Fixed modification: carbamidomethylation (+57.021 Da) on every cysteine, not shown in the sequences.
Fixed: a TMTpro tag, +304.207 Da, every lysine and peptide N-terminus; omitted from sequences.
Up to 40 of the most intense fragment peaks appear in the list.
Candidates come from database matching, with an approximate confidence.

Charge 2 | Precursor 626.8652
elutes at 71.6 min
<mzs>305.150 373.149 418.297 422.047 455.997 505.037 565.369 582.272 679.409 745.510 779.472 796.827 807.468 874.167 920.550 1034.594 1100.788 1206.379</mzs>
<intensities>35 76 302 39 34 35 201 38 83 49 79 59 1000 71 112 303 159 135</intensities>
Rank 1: LFNQINIS
Confidence in the match: secure
PTMs: only the fixed ones
Molecular formula: C51[13C]7H94N12[15N]2O16
Error: +0.9 ppm
Matched intensity: 74%
Bond coverage: 6 of 7
Taxon: Homo sapiens
Neutral mass: 1251.716 Da
Ions assigned: 418.297: b1; 565.369: b2; 679.409: b3; 807.468: b4; 920.550: b5; 1034.594: b6; 779.472: a4

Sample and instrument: The specimen is from Homo sapiens. The sample was digested using trypsin. The instrument in this experiment was Q Exactive.